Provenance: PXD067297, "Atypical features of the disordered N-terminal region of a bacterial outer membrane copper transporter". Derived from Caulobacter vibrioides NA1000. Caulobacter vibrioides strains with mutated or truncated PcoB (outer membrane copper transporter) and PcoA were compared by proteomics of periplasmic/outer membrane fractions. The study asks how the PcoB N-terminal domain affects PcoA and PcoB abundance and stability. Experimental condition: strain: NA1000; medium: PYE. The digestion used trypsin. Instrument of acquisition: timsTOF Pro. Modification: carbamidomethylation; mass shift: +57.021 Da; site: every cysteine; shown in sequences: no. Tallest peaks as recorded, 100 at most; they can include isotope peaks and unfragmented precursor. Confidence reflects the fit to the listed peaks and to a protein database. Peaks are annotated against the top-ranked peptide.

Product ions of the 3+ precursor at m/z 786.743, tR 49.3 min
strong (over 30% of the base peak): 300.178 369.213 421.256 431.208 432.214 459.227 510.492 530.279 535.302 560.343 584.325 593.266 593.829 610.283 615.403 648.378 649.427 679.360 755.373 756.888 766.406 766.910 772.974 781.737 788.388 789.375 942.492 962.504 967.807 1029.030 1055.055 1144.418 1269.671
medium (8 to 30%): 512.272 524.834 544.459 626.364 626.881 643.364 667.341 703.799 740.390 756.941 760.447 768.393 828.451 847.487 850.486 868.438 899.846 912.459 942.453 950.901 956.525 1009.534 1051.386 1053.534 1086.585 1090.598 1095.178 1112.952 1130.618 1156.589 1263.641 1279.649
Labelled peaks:
y3 +FVR 421.256
y4 +N 535.302
y5 +I 648.378
y7 +AQ 847.487
y18²⁺ 1029.030
b4 431.208
b5 +V 530.279
b6 +L 643.364
b8 +NA 828.451
b11 +QAE 1156.589
b12 +L 1269.671
y13-H2O²⁺ 756.888
b5-H2O 512.272
b7-NH3 740.390
b10-H2O 1009.534
Candidate: STIEVLNAQAELQNAQINFVR - 90%
Formula: C102H168N30O34
Share of listed intensity explained: 29%
Backbone bonds with an ion: 11 of 20
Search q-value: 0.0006
Protein: Type I secretion outer membrane protein RsaFa (rsaFa, A0A0H3C731)
Location: 391-411
Taxon: Caulobacter vibrioides
Neutral mass: 2357.207 Da